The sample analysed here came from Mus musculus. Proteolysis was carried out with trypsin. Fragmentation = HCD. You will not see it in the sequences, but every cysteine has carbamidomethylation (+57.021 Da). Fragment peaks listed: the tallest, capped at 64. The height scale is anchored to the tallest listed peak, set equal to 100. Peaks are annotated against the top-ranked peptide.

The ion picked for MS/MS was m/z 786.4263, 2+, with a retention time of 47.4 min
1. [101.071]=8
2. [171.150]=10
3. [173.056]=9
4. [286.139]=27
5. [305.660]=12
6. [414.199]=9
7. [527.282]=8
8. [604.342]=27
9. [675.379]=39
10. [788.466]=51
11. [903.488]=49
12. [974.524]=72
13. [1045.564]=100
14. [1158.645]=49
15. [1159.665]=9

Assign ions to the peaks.
604.342 (y5), 675.379 (y6), 788.466 (y7), 903.488 (y8), 974.524 (y9), 1045.564 (y10), 1158.645 (y11), 173.056 (b2), 286.139 (b3), 414.199 (b4), 527.282 (b5), 101.071 (Q immonium)

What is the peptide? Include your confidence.
DGLQLAADIASLQTR
Probability: 0.99

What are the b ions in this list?
b2, b3, b4 and b5.

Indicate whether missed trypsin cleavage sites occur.
Zero missed sites.

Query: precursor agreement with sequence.
Theoretical m/z = 786.4230, thus error = +4.2 ppm.

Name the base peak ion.
The ion at m/z 1045.564 is y10, corresponding to the last 10 residues (AADIASLQTR), charge 1+.